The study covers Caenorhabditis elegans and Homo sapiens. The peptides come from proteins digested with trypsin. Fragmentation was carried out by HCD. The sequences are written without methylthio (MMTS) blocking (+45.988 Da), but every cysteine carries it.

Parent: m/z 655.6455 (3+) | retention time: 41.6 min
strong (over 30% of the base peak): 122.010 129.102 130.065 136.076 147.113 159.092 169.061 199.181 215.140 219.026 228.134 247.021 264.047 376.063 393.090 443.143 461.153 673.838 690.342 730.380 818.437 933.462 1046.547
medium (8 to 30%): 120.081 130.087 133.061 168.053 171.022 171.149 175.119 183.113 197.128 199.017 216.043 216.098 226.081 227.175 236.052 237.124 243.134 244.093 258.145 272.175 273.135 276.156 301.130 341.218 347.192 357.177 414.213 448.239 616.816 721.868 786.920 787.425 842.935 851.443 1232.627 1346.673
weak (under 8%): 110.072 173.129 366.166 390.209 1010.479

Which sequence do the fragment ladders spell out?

At charge 3+, a precursor m/z of 655.6455 gives a neutral mass of 1963.915 Da.

y ladder from the C-terminus, baseline water + proton = 19.018:
y1 147.113: +128.095 = K
y2 276.156: +129.043 = E
y3 347.192: +71.036 = A
y4 448.239: +101.047 = T
y6 690.342: +242.103 = a gap consistent with N + Q
y7 818.437: +128.095 = K
y8 933.462: +115.025 = D
y9 1046.547: +113.085 = L/I
y10 1232.627: +186.080 = W
y11 1346.673: +114.046 = N
Spacing between the final y ion and MH+: 618.25 = residues left unassigned

We read the b series from the N-terminus, starting from a proton (1.007):
b2 264.047: +263.040 = a gap consistent with C(+45.99) + N
b3 393.090: +129.043 = E

Joining the ladders at b 393.090 and y 1346.673: 226.17 = possibly L/I + L/I

Putting the steps together: <263.040>E<226.17>NWLDK<242.103>TAEK. This is not a full sequence. Each L may be isoleucine.

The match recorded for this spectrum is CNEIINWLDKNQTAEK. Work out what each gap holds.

C(+45.99)N weighs 263.040, for the gap of 263.040.
II weighs 226.168, for the gap of 226.17.
NQ weighs 242.102, for the gap of 242.103.
Calculated mass 1963.913 Da; observed 1963.915 Da.

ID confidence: almost certain
Peak assignments: a1 122.01; y1-H2O 129.10; y1-NH3 130.09; y1 147.11; imm. W 159.09; int. II-CO 199.18; int. EI-CO 215.14; int. NE-CO 216.10; int. NE-H2O 226.08; int. II 227.18; int. IN 228.13; a2 236.05; int. EI 243.13; int. NE 244.09; b2-NH3 247.02; y2-H2O 258.15; b2 264.05; int. NW-CO 273.14; y2 276.16; int. NW 301.13; int. IIN 341.22; y3 347.19; int. NEI 357.18; b3-NH3 376.06; b3 393.09; int. INW 414.21; y4 448.24; y10^2 616.82; y11^2 673.84; y6 690.34; y12-NH3^2 721.87; y12^2 730.38; y13^2 786.92; y13^2 isotope 787.43; y7 818.44; y14-NH3^2 842.94; y14^2 851.44; y8 933.46; y9 1046.55; y10 1232.63; y11 1346.67